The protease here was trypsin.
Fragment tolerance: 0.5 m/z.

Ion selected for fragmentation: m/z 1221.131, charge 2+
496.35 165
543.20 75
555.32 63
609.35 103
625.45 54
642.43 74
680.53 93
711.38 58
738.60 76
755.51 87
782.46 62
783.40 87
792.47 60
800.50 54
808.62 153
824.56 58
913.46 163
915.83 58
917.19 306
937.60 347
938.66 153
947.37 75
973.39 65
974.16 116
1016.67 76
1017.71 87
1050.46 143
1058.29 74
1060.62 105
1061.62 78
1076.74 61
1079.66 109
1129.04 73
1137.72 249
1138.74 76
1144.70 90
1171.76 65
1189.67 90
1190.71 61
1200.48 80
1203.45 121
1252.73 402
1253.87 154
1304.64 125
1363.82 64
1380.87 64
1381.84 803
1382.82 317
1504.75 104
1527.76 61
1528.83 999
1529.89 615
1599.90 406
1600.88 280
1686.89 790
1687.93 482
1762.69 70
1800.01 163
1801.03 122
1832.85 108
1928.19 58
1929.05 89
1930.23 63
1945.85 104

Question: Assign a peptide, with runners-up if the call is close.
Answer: IAVNDELSAFEDSIEQAIELVK[Label:13C(6)15N(2)]
Probability correct: 99%

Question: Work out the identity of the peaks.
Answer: y4 496.35; y5 609.35; y6 680.53; y7 808.62; y8 937.60; y10 1137.72; y11 1252.73; y12 1381.84; y13 1528.83; y14 1599.90; y14++ 800.50; y15 1686.89; y16 1800.01; y17 1929.05; y19++ 1079.66; y20++ 1129.04; b6 642.43; b7 755.51; b9 913.46; b10 1060.62; b11 1189.67; b12 1304.64; b14 1504.75; b17 1832.85; b18 1945.85; y12-H2O 1363.82; b6-NH3 625.45; b7-NH3 738.60; b8-H2O 824.56; y8 iso1 938.66; b10 iso1 1061.62; y10 iso1 1138.74; b11 iso1 1190.71; y11 iso1 1253.87; y12 iso1 1382.82; y13 iso1 1529.89; y14 iso1 1600.88; y15 iso1 1687.93; y16 iso1 1801.03; y17 iso1 1930.23